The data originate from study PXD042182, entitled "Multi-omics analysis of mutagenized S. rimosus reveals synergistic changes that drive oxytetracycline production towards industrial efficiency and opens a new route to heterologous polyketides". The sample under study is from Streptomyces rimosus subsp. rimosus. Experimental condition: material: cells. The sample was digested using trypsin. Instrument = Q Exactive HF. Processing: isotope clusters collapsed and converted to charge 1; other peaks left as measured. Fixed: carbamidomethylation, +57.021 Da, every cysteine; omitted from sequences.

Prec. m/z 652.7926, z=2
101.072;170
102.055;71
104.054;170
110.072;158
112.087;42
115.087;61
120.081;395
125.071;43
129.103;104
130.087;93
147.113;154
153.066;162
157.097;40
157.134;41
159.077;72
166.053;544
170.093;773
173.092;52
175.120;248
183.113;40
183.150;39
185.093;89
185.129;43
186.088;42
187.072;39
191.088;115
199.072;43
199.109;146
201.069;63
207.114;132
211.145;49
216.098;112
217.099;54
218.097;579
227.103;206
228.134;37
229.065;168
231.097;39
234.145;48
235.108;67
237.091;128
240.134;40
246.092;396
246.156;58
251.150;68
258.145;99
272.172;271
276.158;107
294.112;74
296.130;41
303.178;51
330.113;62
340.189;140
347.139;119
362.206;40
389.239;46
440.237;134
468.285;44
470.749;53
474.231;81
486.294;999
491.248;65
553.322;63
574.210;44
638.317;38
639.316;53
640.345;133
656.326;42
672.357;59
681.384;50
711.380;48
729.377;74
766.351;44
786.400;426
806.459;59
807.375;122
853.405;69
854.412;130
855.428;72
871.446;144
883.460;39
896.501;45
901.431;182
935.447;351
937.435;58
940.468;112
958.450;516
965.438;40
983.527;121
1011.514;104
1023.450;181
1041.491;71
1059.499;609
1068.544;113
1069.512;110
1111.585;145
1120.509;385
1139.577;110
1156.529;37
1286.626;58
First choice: NMTGDGGGEPLEK
Confidence: 0.99
Not ruled out: none
Modifications: none
Theoretical neutral mass: 1303.5714 Da
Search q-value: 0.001
Protein: Superoxide dismutase (sodF1, A0ABY3Z643)
Protein positions: 82-94
Species: Streptomyces rimosus
Precursor neutral mass: 1303.571 Da
Specificity: one end was not made by the enzyme
Labelled peaks:
imm E 102.055
imm M 104.054
y1-H2O 129.103
y1-NH3 130.087
y1 147.113
a2 218.097
b2-NH3 229.065
b2 246.092
y2-H2O 258.145
y2 276.158
b3-NH3 330.113
internal EPL 340.189
b3 347.139
y3 389.239
y4-H2O 468.285
y4 486.294
y6 672.357
y7 729.377
y8 786.400
y9 901.431
y10 958.450
y11-H2O 1041.491
y11 1059.499